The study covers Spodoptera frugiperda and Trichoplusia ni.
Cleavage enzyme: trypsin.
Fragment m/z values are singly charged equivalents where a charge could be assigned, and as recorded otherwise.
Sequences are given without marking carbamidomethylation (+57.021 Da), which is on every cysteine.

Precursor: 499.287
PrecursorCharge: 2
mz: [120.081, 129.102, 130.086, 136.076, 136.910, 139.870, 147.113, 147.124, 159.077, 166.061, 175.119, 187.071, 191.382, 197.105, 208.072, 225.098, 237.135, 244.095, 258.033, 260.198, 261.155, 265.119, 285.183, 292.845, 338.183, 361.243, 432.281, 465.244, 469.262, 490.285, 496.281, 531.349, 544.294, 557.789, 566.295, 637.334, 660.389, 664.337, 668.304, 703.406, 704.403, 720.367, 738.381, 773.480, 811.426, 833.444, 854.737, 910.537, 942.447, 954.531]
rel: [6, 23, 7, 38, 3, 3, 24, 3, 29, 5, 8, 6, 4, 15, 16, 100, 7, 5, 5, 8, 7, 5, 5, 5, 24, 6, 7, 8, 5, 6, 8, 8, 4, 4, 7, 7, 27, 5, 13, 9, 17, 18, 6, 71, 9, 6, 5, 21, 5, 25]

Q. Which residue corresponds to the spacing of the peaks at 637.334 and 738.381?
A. It works out to 101.047, which fits threonine (T) (residue mass 101.048).

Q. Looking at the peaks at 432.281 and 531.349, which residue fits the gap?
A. Difference 99.068, in line with valine (V) (residue mass 99.068).

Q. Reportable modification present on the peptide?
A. No.

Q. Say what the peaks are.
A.
y1-H2O 129.10
y1-NH3 130.09
y1 147.11
a2 197.11
b2 225.10
y2 260.20
b3 338.18
y3 361.24
y4 432.28
precursor-H2O(2+) 490.29
y5 531.35
b5 566.30
b6 637.33
y6 660.39
b7-H2O 720.37
b7 738.38
y7 773.48
b8-H2O 833.44
y8 910.54

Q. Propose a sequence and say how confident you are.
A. SHIEVATLK
Probability: 0.99
Next best: none

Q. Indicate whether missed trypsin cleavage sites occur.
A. The peptide contains none.